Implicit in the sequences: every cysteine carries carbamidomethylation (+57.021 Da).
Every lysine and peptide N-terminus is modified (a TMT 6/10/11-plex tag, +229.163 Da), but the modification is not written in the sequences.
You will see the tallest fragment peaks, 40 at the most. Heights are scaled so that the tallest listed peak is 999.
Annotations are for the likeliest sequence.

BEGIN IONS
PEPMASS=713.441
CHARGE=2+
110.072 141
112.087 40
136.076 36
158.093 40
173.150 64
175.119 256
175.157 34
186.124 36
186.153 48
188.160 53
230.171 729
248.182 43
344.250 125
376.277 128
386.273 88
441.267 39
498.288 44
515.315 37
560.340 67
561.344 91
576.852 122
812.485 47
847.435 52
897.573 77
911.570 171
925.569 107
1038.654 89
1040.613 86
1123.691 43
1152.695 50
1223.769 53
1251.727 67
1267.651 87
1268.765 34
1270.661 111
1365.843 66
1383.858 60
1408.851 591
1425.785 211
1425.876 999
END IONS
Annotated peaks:
* 175.119 = y1
* 911.570 = y8
* 1040.613 = y9
* 386.273 = b1
* 515.315 = b2
* 812.485 = b5
* 925.569 = b6
* 1038.654 = b7
* 1152.695 = b8
* 576.852 = b8 2+
* 158.093 = y1-NH3
* 498.288 = b2-NH3
* 897.573 = a6
* 1425.876 = prec
* 112.087 = immonium R-NH3
* 230.171 = intact tag
Match: REPLSLINVR 0.99
PTMs: only the fixed ones; Molecular formula: C60[13C]4H113N18[15N]O17; Calculated monoisotopic mass: 1424.8666 Da; Explained intensity: 57%; Cleavages seen: 7 of 9; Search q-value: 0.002; Protein match: Serine/threonine-protein phosphatase PGAM5, mitochondrial (PGAM5, Q96HS1); Residues: 65-74; Order not shown by the fragments: P3-S5

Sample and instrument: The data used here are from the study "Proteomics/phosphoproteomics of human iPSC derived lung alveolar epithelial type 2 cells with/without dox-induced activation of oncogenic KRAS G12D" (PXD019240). Taxonomy: Homo sapiens. Experimental condition: strain: iPSC line with NKX2-1 GFP and SFTPC tdTomato reporters; material: iPSC-derived alveolar epithelial type 2 cells; genotype: doxycycline-inducible KRAS G12D in AAVS1; extract: whole proteome; tmt mix: doxycycline vs vehicle. The digestion used trypsin. Source instrument: Q Exactive HF-X. Charge deconvolution was applied to those fragments whose charge was readable.